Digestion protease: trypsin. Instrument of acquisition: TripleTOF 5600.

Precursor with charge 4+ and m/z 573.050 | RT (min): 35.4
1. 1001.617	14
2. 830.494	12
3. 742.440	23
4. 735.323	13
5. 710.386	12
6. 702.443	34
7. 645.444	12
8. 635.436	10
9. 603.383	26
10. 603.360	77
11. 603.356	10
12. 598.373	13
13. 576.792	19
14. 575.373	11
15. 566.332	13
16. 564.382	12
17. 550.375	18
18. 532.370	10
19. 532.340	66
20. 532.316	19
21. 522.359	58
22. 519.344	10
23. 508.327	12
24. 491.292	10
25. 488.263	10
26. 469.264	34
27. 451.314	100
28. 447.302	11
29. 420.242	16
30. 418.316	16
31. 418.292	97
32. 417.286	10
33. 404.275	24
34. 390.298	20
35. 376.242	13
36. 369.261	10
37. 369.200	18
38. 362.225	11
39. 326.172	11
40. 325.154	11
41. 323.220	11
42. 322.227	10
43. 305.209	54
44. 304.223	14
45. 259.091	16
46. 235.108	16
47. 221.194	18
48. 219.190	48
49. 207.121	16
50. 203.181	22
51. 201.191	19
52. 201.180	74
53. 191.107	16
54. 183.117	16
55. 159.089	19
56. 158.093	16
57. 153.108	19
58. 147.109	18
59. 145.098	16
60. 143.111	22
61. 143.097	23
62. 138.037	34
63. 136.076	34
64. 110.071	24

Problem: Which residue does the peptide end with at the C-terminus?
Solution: Lysine, written K.

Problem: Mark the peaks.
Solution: 451.314 (y1), 418.292 (b1), 532.340 (b2), 522.359 (y2), 305.209 (tag ion), 702.443 (b4), 603.383 (b3), 390.298 (a1), 830.494 (b5), 575.373 (a3), 635.436 (y3)

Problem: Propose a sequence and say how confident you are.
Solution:
#1 (+304.21)-LNAVQSSFDDADSIAK(+304.21) - 99%

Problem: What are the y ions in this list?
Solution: y1, y2 and y3.

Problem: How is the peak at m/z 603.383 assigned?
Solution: The identity of the m/z 603.383 peak is b3: the first 3 residues (LNA), charge 1+.